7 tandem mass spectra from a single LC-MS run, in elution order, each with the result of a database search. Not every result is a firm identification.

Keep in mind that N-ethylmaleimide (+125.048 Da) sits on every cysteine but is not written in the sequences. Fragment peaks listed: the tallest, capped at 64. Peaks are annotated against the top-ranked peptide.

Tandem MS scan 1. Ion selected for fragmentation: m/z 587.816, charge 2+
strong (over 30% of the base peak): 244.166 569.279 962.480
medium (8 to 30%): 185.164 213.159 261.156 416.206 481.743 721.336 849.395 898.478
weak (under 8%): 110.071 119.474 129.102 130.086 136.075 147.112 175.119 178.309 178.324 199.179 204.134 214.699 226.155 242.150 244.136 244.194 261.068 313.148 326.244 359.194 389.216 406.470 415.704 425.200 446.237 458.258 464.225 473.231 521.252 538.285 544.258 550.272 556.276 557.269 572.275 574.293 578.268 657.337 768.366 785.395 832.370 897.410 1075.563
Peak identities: y_1 (147.112), y_2 (204.134), y_3 (261.156), y_4 (389.216), y_5 (446.237), y_6 (574.293), y_7 (721.336), y_8 (849.395), y_8++ (425.200), y_9 (962.480), y_9++ (481.743), y_10 (1075.563), y_10++ (538.285), b_2 (213.159), b_3 (326.244), y_1-H2O (129.102), y_1-NH3 (130.086), y_6-NH3 (557.269), y_7-CH4SO (657.337), y_8-CH4SO (785.395), y_8-NH3 (832.370), y_9-CH4SO (898.478), y_9-NH3++ (473.231), a_2 (185.164), LQ internal (242.150)
Proposed sequence: VLLQM(+15.99)QGQGGK - firm

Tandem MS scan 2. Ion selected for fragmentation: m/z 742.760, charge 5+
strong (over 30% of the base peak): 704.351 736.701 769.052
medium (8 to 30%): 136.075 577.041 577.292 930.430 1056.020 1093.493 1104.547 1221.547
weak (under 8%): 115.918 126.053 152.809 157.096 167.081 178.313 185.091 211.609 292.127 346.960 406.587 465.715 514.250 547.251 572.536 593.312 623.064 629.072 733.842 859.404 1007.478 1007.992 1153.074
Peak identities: y_5 (593.312), y_20++ (1056.020), y_20+++ (704.351), y_21++ (1104.547), y_21+++ (736.701), y_22++ (1153.074), y_22+++ (769.052), b_9 (930.430), b_9++ (465.715), b_10 (1093.493), b_10++ (547.251), b_11 (1221.547), PS-CO internal (157.096), PS-H2O internal (167.081), PS internal (185.091), YQ internal (292.127), Imm-Y (136.075)
Proposed sequence: SYLAHSAEAYQPSPPPPSSSPRPTSSHQATPSPHR - good

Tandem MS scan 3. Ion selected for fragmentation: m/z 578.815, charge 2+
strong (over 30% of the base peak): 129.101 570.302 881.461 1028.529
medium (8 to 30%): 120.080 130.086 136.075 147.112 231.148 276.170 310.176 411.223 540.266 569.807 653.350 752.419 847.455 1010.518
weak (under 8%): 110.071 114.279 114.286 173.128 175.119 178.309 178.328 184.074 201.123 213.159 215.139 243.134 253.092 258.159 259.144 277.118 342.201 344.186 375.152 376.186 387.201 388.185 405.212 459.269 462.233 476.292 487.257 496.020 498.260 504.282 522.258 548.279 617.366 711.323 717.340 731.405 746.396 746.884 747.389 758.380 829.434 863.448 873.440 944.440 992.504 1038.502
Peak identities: y_1 (147.112), y_2 (310.176), y_3 (411.223), y_4 (540.266), y_5 (653.350), y_6 (752.419), y_7 (881.461), y_8 (1028.529), b_2 (276.170), b_3 (405.212), b_4 (504.282), b_5 (617.366), b_7 (847.455), b_8 (1010.518), y_1-H2O (129.101), y_1-NH3 (130.086), y_4-H2O (522.258), y_7-H2O (863.448), b_2-H2O (258.159), b_2-NH3 (259.144), b_3-H2O (387.201), b_3-NH3 (388.185), b_4-NH3 (487.257), b_8-H2O (992.504), p-H2O++ (569.807), p-NH3++ (570.302), VL internal (213.159), LE-CO internal (215.139), LE internal (243.134), FE internal (277.118), EVL internal (342.201), FEV internal (376.186), Imm-F (120.080), Imm-Y (136.075)
Proposed sequence: KFEVLETYK - firm

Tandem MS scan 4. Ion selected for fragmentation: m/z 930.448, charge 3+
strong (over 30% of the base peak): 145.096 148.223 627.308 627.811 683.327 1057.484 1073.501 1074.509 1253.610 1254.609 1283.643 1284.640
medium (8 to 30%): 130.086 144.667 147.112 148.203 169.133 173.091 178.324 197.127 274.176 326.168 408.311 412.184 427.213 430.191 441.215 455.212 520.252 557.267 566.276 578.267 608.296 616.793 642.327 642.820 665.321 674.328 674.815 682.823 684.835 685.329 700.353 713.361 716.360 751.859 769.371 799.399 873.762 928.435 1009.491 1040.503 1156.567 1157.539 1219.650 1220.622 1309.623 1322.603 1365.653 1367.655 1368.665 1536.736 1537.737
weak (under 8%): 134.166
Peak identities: y_1 (147.112), y_3 (441.215), y_7 (799.399), y_8 (928.435), y_9 (1057.484), y_10 (1156.567), y_11 (1253.610), y_11++ (627.308), y_12 (1367.655), b_2 (173.091), b_16 (1536.736), y_1-NH3 (130.086), y_9-H2O++ (520.252), y_20-H2O++ (1040.503), y_22-H2O++ (1157.539), b_7-H2O (674.328), a_2 (145.096), PVE internal (326.168), PVEE internal (455.212), y_11 13C (1254.609), y_12 13C (1368.665), b_16 13C (1537.737)
Proposed sequence: TAPSTPHPATATSTTNPVEESASLYMK - good

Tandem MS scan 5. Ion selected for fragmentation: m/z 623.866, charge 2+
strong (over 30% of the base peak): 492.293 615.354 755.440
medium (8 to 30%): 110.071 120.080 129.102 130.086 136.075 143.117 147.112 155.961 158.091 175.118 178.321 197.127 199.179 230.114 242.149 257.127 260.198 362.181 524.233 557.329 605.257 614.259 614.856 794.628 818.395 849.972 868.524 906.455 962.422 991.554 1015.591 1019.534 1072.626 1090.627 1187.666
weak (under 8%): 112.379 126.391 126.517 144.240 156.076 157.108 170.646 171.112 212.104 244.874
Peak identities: y_1 (175.118), y_4 (492.293), y_9 (991.554), y_10 (1090.627), b_7 (755.440), b_8 (868.524), b_9 (1015.591), b_10 (1072.626), y_1-H2O (157.108), y_1-NH3 (158.091), y_3-NH3 (362.181), p-H2O++ (614.856), p-NH3++ (615.354), VA-CO internal (143.117), VA internal (171.112), Imm-F (120.080)
Proposed sequence: RVLVATDIFGR - firm

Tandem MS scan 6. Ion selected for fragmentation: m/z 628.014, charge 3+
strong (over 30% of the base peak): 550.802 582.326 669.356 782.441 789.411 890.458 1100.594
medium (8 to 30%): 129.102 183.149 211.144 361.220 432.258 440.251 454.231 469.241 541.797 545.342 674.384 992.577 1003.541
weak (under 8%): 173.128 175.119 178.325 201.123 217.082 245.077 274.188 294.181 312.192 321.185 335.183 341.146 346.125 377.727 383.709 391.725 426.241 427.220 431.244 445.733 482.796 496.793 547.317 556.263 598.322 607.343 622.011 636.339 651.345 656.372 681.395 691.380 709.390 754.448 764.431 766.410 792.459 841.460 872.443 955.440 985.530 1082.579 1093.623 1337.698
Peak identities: y_1 (175.119), y_2 (274.188), y_3 (361.220), y_4 (432.258), y_5 (545.342), y_6 (674.384), y_7 (789.411), y_8 (890.458), y_8++ (445.733), y_9 (1003.541), y_10 (1100.594), y_10++ (550.802), y_11++ (607.343), y_16++ (841.460), b_2 (201.123), b_6 (598.322), b_7 (669.356), b_7++ (335.183), b_8 (782.441), b_8++ (391.725), b_9++ (440.251), b_10 (992.577), b_10++ (496.793), b_11 (1093.623), b_11++ (547.317), b_13 (1337.698), y_6-H2O (656.372), y_8-H2O (872.443), y_9-H2O (985.530), y_10-H2O (1082.579), y_10-H2O++ (541.797), b_3-NH3 (312.192), b_7-H2O (651.345), b_8-H2O (764.431), b_9-H2O++ (431.244), a_2 (173.128), a_8 (754.448), p-H2O+++ (622.011), LP-CO internal (183.149), LP internal (211.144), TD internal (217.082), DE internal (245.077), PDGA internal (341.146), TDE internal (346.125), PITD internal (427.220), PDGAL internal (454.231), PITDE internal (556.263)
Proposed sequence: TVKPDGALPITDELASVR - firm

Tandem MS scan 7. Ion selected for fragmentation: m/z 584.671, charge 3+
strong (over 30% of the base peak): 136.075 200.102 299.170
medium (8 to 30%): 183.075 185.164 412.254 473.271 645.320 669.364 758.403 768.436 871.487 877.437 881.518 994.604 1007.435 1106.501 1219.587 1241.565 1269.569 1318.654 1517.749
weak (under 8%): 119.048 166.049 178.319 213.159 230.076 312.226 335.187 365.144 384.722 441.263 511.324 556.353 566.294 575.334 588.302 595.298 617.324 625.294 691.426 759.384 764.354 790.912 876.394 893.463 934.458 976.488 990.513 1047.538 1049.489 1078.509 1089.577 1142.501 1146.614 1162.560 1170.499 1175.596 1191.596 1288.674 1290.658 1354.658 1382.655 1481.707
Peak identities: y_5 (473.271), y_6 (588.302), y_7 (645.320), y_8 (758.403), y_9 (871.487), b_6 (669.364), b_6++ (335.187), b_7 (768.436), b_7++ (384.722), b_8 (881.518), b_8++ (441.263), b_9 (994.604)
Proposed sequence: LRGDINVLLLGDPGTAK - tentative; IRGDINVLLLGDPGTAK - tentative

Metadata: Organisms in this study: Yarrowia lipolytica and Rhodotorula toruloides. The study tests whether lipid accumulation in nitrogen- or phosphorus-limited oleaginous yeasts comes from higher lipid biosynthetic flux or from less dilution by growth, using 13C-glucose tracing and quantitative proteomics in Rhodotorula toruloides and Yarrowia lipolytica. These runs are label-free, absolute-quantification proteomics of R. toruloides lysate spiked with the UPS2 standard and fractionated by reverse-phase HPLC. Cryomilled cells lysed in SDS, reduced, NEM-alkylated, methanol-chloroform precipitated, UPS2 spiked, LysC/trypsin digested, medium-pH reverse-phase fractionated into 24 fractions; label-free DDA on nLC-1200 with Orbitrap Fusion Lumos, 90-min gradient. Sample details: strain: IFO0880; material: cells; method: label-free data-dependent acquisition, Orbitrap Fusion Lumos. Cleavage enzyme: trypsin. Fragmented using HCD.